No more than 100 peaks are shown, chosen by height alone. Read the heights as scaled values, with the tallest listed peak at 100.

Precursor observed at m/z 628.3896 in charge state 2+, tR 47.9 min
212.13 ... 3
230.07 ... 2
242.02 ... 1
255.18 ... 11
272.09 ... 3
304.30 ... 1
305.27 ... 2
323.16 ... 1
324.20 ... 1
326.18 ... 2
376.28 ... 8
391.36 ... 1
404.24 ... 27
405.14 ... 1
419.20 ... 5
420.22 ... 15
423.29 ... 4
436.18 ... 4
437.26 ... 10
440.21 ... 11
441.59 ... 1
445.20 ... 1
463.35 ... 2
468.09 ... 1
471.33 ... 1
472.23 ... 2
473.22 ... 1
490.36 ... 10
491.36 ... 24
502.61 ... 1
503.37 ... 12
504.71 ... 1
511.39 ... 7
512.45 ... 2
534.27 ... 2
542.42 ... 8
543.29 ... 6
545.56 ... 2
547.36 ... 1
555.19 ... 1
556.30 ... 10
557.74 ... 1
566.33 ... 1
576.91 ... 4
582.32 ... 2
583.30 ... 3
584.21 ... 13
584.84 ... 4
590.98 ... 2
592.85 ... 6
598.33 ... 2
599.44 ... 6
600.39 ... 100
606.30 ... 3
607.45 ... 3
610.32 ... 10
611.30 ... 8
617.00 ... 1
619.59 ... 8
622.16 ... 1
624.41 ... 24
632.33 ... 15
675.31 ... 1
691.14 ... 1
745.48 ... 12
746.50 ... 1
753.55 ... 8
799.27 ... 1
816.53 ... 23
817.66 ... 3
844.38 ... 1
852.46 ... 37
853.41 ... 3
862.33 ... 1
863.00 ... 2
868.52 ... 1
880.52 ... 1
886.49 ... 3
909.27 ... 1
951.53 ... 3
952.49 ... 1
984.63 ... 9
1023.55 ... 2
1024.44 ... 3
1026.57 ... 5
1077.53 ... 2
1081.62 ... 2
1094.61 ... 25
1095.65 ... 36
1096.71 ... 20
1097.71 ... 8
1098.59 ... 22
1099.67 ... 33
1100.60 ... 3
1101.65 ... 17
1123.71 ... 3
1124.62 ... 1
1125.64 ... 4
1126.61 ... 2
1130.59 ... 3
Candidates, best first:
1. [+304.2071]-VVEIAPAPR, high, 99%
Calculated monoisotopic mass: 1254.7621 Da
Explained intensity: 32%
Backbone bonds with an ion: 6 of 8
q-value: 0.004
Protein match: Pyruvate carboxylase (Pcb, Q0E9E2)
Precursor neutral mass: 1254.765 Da
Interpreted peaks:
m/z 255.18: y2-NH3
m/z 272.09: y2
m/z 376.28: a1
m/z 404.24: b1
m/z 405.14: b1 M+1
m/z 423.29: y4-NH3
m/z 440.21: y4
m/z 503.37: b2
m/z 511.39: y5
m/z 512.45: y5 M+1
m/z 607.45: y6-NH3
m/z 619.59: p-H2O 2+
m/z 624.41: y6
m/z 632.33: b3
m/z 745.48: b4
m/z 746.50: b4 M+1
m/z 753.55: y7
m/z 816.53: b5
m/z 817.66: b5 M+1
m/z 852.46: y8
m/z 853.41: y8 M+1
m/z 984.63: b7

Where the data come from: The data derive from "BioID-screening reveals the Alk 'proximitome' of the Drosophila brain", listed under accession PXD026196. Organism(s): Drosophila melanogaster. Streptavidin pull-down of biotinylated proteins from larval brains, on-bead LysC/trypsin digestion, TMTpro labelling, high-pH reversed-phase fractionation; nanoLC C18 on Orbitrap Fusion Lumos, data-dependent SPS-MS3 reporter quantitation. Sample details: material: larval brain; extract: streptavidin pull-down of biotinylated proteins. Digest: trypsin. The instrument in this experiment was Orbitrap Fusion Lumos; ions were fragmented by CID. MS2 resolution: low (0.5 m/z tolerance).